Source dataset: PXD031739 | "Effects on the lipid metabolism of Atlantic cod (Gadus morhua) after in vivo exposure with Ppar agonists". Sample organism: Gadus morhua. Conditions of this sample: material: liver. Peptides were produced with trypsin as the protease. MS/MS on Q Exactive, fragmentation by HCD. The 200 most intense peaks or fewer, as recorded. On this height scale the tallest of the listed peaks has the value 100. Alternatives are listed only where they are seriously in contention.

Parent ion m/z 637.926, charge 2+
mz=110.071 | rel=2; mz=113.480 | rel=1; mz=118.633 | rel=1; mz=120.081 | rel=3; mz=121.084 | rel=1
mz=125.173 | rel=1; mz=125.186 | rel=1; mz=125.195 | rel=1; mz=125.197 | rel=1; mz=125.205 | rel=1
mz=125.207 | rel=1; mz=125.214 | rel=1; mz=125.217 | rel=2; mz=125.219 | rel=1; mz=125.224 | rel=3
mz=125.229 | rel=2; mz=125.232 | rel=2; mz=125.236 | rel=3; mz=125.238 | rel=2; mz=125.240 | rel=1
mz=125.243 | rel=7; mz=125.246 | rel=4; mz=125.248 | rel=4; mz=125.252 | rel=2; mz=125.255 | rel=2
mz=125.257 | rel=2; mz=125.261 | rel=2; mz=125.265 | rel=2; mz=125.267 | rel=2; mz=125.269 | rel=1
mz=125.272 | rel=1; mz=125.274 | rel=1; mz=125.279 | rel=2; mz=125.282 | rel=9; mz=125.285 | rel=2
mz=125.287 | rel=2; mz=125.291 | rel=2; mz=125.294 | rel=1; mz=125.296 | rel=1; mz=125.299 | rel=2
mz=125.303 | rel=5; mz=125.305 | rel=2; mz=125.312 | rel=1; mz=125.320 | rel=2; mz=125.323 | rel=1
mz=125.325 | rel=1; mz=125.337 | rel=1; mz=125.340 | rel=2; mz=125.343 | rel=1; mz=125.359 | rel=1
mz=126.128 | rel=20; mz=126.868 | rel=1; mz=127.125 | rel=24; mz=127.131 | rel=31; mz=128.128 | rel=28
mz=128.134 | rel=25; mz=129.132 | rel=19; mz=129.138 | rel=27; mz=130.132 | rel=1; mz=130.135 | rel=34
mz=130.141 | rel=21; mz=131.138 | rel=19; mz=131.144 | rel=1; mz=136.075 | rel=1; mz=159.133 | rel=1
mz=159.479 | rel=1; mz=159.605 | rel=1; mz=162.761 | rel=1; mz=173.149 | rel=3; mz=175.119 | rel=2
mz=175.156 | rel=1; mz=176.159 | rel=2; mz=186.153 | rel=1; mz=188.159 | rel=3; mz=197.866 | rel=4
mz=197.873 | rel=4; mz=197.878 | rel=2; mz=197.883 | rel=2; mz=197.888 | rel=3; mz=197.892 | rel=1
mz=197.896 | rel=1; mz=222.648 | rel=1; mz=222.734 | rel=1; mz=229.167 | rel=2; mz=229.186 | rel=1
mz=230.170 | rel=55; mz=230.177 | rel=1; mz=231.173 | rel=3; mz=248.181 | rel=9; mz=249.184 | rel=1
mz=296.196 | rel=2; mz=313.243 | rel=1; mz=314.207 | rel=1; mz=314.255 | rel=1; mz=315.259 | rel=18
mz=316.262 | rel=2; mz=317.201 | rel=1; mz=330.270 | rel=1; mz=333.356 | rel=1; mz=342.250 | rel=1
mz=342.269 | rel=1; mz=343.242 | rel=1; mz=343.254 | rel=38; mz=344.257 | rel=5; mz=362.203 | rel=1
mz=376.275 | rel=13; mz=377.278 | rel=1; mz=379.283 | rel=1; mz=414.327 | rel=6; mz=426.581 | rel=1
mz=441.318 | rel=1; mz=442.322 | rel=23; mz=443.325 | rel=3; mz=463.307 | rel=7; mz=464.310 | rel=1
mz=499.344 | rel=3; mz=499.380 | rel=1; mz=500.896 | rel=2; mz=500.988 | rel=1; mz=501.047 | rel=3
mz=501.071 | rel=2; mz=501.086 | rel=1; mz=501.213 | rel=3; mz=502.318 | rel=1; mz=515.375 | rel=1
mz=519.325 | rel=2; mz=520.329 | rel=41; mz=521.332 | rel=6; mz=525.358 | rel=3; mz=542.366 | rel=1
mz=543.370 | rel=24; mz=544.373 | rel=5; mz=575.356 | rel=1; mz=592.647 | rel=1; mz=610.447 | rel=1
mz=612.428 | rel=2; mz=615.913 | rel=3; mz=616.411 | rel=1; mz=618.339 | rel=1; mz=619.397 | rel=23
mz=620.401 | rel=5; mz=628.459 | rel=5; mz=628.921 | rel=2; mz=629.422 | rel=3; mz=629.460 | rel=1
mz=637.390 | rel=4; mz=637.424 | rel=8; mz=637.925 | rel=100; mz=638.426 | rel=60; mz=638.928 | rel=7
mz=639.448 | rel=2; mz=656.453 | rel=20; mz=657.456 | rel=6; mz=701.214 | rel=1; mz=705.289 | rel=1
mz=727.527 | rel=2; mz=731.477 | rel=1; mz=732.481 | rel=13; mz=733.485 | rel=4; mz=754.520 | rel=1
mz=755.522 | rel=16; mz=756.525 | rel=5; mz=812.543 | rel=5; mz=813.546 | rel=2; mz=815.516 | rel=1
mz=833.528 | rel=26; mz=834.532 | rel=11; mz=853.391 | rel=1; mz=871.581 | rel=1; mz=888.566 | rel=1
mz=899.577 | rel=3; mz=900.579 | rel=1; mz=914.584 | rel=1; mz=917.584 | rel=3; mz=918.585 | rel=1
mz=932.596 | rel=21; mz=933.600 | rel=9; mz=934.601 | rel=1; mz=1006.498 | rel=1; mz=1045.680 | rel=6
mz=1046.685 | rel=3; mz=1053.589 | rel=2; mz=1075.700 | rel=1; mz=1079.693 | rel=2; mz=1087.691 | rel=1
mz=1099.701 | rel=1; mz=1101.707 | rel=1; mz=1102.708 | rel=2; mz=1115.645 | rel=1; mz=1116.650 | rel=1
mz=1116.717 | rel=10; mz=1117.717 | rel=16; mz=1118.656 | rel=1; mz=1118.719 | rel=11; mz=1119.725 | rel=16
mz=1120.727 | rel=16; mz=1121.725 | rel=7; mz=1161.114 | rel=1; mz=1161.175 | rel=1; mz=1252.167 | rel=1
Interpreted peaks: 376.275 y1 +K(+229.16), 463.307 y2 +S, 520.329 y3 +G, 619.397 y4 +V, 732.481 y5 +L, 833.528 y6 +T, 932.596 y7 +V, 343.254 b1 +(+229.16)-L, 442.322 b2 +V, 543.370 b3 +T, 656.453 b4 +L, 755.522 b5 +V, 812.543 b6 +G, 899.577 b7 +S, 502.318 y3-H2O, 815.516 y6-H2O, 914.584 y7-H2O, 525.358 b3-H2O, 315.259 a1, 414.327 a2, 515.375 a3, 628.459 a4, 727.527 a5, 871.581 a7, 628.921 prec-H2O++, 637.925 prec++, 296.196 int. VTL-H2O, 314.207 int. VTL, 230.170 cleaved tag, 126.128 tag reporter, 127.125 tag reporter, 127.131 tag reporter, 128.128 tag reporter, 128.134 tag reporter, 129.132 tag reporter, 129.138 tag reporter, 130.132 tag reporter, 130.135 tag reporter, 130.141 tag reporter, 131.138 tag reporter, 131.144 tag reporter, 231.173 cleaved tag isotope, 316.262 a1 isotope, 344.257 b1 isotope, 377.278 y1 isotope, 443.325 b2 isotope, 464.310 y2 isotope, 521.332 y3 isotope, 544.373 b3 isotope, 620.401 y4 isotope, 629.422 prec-H2O++ isotope, 629.460 a4 isotope, 638.426 prec++ isotope, 638.928 prec++ 2nd isotope, 657.456 b4 isotope, 733.485 y5 isotope, 756.525 b5 isotope, 813.546 b6 isotope, 834.532 y6 isotope, 900.579 b7 isotope, 933.600 y7 isotope, 934.601 y7 2nd isotope
Rank 1: (+229.16)-LVTLVGSK(+229.16) (prob. 99%)
Calculated mass: 1273.8375 Da; Cleavages seen: 7 of 7; From protein: Proteasome subunit alpha type (psma1, A0A8C5A1U5); Position in protein: 137-144; Neutral mass: 1273.837 Da; Order taken from the database: none